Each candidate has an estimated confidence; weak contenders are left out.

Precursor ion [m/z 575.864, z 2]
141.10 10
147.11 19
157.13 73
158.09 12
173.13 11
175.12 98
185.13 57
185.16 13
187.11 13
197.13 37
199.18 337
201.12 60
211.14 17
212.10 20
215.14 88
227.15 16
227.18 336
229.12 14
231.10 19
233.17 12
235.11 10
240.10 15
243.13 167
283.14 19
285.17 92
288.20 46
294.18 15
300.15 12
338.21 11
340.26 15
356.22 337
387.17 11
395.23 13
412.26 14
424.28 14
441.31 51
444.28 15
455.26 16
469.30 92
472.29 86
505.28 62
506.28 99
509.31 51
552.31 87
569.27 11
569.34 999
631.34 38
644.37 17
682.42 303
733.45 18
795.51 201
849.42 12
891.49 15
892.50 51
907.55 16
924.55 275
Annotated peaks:
mz,ion
569.34,y5
356.22,b3
199.18,a2
227.18,b2
682.42,y6
924.55,y8
795.51,y7
243.13,internal LE
175.12,y1
469.30,b4
285.17,y5(2+)
215.14,internal LE-CO
552.31,y5-NH3
472.29,y4
201.12,internal SI
441.31,a4
288.20,y2
211.14,internal IP
455.26,y4-NH3
395.23,internal IPPS
158.09,y1-NH3
173.13,internal SI-CO
338.21,b3-H2O
Candidate: LLEIIPPSIR, probability 99%
Monoisotopic mass: 1149.7121 Da
Bond coverage: 7 of 9
Source protein: Protein BatD (batD, Q6MJI6)
Observed mass: 1149.713 Da
Stretches of unproven order: P7-S8

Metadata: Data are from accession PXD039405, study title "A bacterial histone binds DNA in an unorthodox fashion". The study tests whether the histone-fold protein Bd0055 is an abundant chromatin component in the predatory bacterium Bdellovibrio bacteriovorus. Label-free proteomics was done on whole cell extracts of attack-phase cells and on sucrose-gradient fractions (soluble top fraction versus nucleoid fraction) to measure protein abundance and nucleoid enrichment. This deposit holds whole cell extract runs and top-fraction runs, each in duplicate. Conditions of this sample: organism: Bdellovibrio bacteriovorus; material: cells; extract: whole cell extract; method: Q Exactive, HCD, 120 min gradient. Proteins were subjected to digestion with trypsin. These are HCD spectra.